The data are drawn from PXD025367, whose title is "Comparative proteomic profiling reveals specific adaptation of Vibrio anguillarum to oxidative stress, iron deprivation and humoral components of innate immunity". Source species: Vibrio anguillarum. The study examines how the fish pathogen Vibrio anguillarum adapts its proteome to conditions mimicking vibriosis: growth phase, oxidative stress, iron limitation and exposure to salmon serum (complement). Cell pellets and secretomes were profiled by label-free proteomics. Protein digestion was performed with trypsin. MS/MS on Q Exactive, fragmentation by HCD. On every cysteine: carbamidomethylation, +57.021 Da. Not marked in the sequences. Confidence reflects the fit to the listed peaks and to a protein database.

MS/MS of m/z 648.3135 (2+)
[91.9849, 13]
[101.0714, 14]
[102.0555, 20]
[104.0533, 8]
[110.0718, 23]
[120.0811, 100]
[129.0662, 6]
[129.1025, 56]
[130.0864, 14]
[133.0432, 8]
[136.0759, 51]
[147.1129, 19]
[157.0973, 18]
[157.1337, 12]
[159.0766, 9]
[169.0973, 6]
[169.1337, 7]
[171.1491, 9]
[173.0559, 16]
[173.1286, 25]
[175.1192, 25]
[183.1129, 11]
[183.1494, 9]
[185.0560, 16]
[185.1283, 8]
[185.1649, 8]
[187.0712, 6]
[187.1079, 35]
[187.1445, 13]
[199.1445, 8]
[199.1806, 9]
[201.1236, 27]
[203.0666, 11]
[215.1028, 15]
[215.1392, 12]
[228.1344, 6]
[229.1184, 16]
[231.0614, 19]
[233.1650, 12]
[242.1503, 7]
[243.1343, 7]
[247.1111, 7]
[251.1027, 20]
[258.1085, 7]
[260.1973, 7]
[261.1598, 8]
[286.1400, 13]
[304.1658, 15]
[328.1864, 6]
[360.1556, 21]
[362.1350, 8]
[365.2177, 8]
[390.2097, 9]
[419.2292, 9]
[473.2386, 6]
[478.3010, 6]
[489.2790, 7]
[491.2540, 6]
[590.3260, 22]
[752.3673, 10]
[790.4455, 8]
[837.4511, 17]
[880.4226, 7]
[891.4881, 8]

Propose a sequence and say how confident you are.
- DDLDPFDIAFK, 0.99

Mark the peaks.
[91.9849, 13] [unknown]
[101.0714, 14] [unknown]
[102.0555, 20] [unknown]
[104.0533, 8] [unknown]
[110.0718, 23] [unknown]
[120.0811, 100] [imm(F)]
[129.0662, 6] [unknown]
[129.1025, 56] [y1-H2O]
[130.0864, 14] [y1-NH3]
[133.0432, 8] [unknown]
[136.0759, 51] [unknown]
[147.1129, 19] [y1]
[157.0973, 18] [unknown]
[157.1337, 12] [unknown]
[159.0766, 9] [unknown]
[169.0973, 6] [unknown]
[169.1337, 7] [unknown]
[171.1491, 9] [unknown]
[173.0559, 16] [unknown]
[173.1286, 25] [unknown]
[175.1192, 25] [unknown]
[183.1129, 11] [unknown]
[183.1494, 9] [unknown]
[185.0560, 16] [unknown]
[185.1283, 8] [unknown]
[185.1649, 8] [unknown]
[187.0712, 6] [unknown]
[187.1079, 35] [unknown]
[187.1445, 13] [unknown]
[199.1445, 8] [unknown]
[199.1806, 9] [unknown]
[201.1236, 27] [unknown]
[203.0666, 11] [a2]
[215.1028, 15] [unknown]
[215.1392, 12] [unknown]
[228.1344, 6] [unknown]
[229.1184, 16] [unknown]
[231.0614, 19] [b2]
[233.1650, 12] [unknown]
[242.1503, 7] [unknown]
[243.1343, 7] [unknown]
[247.1111, 7] [unknown]
[251.1027, 20] [unknown]
[258.1085, 7] [unknown]
[260.1973, 7] [unknown]
[261.1598, 8] [unknown]
[286.1400, 13] [unknown]
[304.1658, 15] [unknown]
[328.1864, 6] [unknown]
[360.1556, 21] [int DPF]
[362.1350, 8] [unknown]
[365.2177, 8] [y3]
[390.2097, 9] [unknown]
[419.2292, 9] [y7(2+)]
[473.2386, 6] [int LDPF]
[478.3010, 6] [y4]
[489.2790, 7] [unknown]
[491.2540, 6] [unknown]
[590.3260, 22] [unknown]
[752.3673, 10] [unknown]
[790.4455, 8] [unknown]
[837.4511, 17] [y7]
[880.4226, 7] [unknown]
[891.4881, 8] [unknown]